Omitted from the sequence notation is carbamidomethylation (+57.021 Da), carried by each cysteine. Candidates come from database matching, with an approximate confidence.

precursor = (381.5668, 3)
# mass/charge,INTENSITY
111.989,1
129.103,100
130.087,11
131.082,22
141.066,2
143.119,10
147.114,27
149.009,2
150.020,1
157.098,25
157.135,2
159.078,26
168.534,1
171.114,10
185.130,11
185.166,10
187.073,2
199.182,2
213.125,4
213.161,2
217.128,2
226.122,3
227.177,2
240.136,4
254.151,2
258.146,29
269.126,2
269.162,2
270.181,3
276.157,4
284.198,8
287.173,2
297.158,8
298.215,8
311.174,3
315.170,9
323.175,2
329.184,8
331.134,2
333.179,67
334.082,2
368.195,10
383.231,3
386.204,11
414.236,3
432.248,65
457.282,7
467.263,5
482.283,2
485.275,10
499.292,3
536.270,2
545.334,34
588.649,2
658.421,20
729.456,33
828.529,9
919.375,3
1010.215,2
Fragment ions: 129.103 (a2) | 130.087 (y1-NH3) | 131.082 (int SA-CO) | 141.066 (int SA-H2O) | 143.119 (int AV-CO) | 147.114 (y1) | 157.098 (b2) | 157.135 (int AL-CO) | 159.078 (int SA) | 171.114 (int AV) | 185.130 (int AL) | 185.166 (int LV-CO) | 187.073 (int GE) | 199.182 (int LL-CO) | 213.161 (int LV) | 226.122 (b3-H2O) | 227.177 (int LL) | 258.146 (y2-H2O) | 270.181 (int LVG) | 276.157 (y2) | 284.198 (int VAL) | 287.173 (a4) | 297.158 (b4-H2O) | 298.215 (int ALL) | 315.170 (b4) | 329.184 (int SAVA) | 333.179 (y3) | 414.236 (b5) | 432.248 (y4) | 457.282 (a6) | 467.263 (b6-H2O) | 485.275 (b6) | 545.334 (y5) | 658.421 (y6) | 729.456 (y7) | 828.529 (y8)
Best match: GVSAVALLVGEK (firm)
PTMs: none
Molecular formula: C51H91N13O16
Monoisotopic mass: 1141.6707 Da
Error: +6.9 ppm
Share of listed intensity explained: 90%
Bonds covered: 9 of 11
Taxon: Homo sapiens
Neutral mass: 1141.679 Da

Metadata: Material from Homo sapiens was analysed. Fragmentation method: HCD.